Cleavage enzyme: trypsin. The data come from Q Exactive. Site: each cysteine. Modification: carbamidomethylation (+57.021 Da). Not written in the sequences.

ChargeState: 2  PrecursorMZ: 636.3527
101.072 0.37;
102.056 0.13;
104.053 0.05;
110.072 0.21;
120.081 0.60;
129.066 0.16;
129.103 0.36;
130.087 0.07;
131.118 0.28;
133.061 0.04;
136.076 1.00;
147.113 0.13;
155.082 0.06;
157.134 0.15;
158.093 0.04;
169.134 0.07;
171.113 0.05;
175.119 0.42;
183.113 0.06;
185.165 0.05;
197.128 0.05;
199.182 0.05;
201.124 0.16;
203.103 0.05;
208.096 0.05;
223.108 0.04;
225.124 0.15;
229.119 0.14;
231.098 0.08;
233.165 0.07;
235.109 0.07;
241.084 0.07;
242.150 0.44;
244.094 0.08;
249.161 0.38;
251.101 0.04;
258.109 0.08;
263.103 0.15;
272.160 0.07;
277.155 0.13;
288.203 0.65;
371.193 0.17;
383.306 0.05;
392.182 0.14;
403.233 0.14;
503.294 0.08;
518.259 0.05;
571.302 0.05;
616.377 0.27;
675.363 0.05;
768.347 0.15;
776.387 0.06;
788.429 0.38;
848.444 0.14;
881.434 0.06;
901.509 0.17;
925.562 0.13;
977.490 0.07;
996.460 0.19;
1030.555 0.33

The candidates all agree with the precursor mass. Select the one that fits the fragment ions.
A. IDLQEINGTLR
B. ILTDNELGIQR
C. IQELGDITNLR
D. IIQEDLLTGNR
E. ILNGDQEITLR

Selected: C, IQELGDITNLR.

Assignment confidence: 99%
Ion assignments: [(175.119, "y1"), (288.203, "y2"), (503.294, "y4"), (616.377, "y5"), (788.429, "y7"), (901.509, "y8"), (1030.555, "y9"), (242.150, "b2"), (371.193, "b3"), (158.093, "y1-NH3"), (571.302, "y10-NH3++"), (225.124, "b2-NH3"), (101.072, "Imm-Q"), (102.056, "Imm-E")]